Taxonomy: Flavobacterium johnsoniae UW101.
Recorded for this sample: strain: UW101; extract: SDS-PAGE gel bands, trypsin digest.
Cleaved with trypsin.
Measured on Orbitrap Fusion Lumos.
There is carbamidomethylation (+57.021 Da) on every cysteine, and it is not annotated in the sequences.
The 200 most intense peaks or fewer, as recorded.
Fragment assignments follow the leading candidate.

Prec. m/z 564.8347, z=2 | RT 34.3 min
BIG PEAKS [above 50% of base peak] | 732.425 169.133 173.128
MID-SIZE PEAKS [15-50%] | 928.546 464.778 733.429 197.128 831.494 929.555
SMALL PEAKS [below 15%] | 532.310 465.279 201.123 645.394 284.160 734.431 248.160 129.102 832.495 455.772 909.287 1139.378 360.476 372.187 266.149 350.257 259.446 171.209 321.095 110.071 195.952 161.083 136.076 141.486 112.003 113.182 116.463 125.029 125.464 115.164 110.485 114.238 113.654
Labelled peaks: 732.43 (y_7) | 169.13 (int(PV-28)) | 173.13 (a_2) | 928.55 (y_9) | 464.78 (y_9^2) | 733.43 (y_7 M+1) | 197.13 (int(PV)) | 831.49 (y_8) | 929.56 (y_9 M+1) | 532.31 (y_5) | 465.28 (y_9^2 M+1) | 201.12 (b_2) | 645.39 (y_6) | 284.16 (int(PVS)) | 734.43 (y_7 M+2) | 248.16 (y_2) | 129.10 (y_1-18) | 832.50 (y_8 M+1) | 455.77 (y_9-18^2) | 372.19 (int(SIGN)) | 266.15 (int(PVS-18))
Assignment: SIPVSIGNLTK, 99%
Molecular formula: C50H89N13O16
Mass error: -0.2 ppm
From protein: Leucine-rich repeat-containing protein, typical subtype (Fjoh_3247, A5FEV4)
Measured neutral mass: 1127.655 Da
Order not fixed by the main ion series: S1-I2, G7-L9, T10-K11